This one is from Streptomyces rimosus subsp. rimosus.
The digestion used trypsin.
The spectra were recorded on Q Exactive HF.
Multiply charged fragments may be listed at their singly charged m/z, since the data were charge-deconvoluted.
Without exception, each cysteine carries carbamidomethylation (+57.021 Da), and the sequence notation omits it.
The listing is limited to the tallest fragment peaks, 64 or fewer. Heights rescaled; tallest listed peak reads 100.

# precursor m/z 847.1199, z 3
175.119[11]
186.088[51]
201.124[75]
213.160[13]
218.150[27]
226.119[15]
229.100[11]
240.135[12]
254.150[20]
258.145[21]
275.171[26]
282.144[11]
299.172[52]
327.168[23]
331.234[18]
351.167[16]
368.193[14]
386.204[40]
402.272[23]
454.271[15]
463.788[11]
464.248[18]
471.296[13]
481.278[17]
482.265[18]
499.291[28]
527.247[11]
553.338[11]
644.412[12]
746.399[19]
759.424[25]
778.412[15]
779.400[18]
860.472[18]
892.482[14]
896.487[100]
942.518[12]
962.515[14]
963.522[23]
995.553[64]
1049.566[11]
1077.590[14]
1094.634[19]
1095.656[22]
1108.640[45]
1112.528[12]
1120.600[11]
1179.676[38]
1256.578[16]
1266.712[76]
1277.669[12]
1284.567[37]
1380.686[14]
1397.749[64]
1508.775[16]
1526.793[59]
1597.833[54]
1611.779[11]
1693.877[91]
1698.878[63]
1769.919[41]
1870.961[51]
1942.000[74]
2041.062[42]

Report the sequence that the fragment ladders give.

A neutral mass of 2538.338 Da follows from the precursor at m/z 847.1199 with charge 3+.

y ladder from the C-terminus, baseline water + proton = 19.018:
y2 218.150: +199.132 = a gap that may be A + K (this step gives no order)
y3 331.234: +113.084 = L/I
y4 402.272: +71.038 = A
y ion 759.424: +357.152 = residues not identified by this step
y ion 896.487: +137.063 = H
y ion 995.553: +99.066 = V
y ion 1108.640: +113.087 = L/I
y ion 1179.676: +71.036 = A
y ion 1266.712: +87.036 = S
y ion 1397.749: +131.037 = M
y ion 1526.793: +129.044 = E
y ion 1597.833: +71.040 = A
y ion 1698.878: +101.045 = T
y ion 1769.919: +71.041 = A
y ion 1870.961: +101.042 = T
y ion 1942.000: +71.039 = A
y ion 2041.062: +99.062 = V
Remaining mass between the last y ion and MH+: 498.28 = residues not identified by this step

The b-ion series, read from the N-terminus, with a start of 1.007 (one proton):
b2 201.124: +200.117 = a gap that may be L/I + S, or T + V (this step gives no order)
b3 258.145: +57.021 = G
b4 386.204: +128.059 = Q
b5 499.291: +113.087 = L/I

The steps fix (200.117 Da)GQLVATATAEMSALVH(357.152 Da)AL(199.132 Da), where a mass stands for residues that they leave open. Each L may be isoleucine.

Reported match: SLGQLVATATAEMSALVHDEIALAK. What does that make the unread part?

SL accounts for the 200.117 gap (calc. 200.116).
DEI accounts for the 357.152 gap (calc. 357.154).
AK accounts for the 199.132 gap (calc. 199.132).
Total: 2538.336 Da calculated, 2538.338 Da from the precursor.

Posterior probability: 0.99
What each peak is: 186.088 = int(GQ) | 201.124 = b2 | 213.160 = int(LV) | 218.150 = y2 | 240.135 = b3-18 | 258.145 = b3 | 299.172 = int(LGQ) | 331.234 = y3 | 368.193 = b4-18 | 386.204 = b4 | 402.272 = y4 | 471.296 = a5 | 481.278 = b5-18 | 482.265 = b5-17 | 499.291 = b5 | 759.424 = y7 | 896.487 = y8 | 995.553 = y9 | 1077.590 = y21^2 | 1108.640 = y10 | 1179.676 = y11 | 1266.712 = y12 | 1397.749 = y13 | 1508.775 = y14-18 | 1526.793 = y14 | 1597.833 = y15 | 1698.878 = y16 | 1769.919 = y17 | 1870.961 = y18 | 1942.000 = y19 | 2041.062 = y20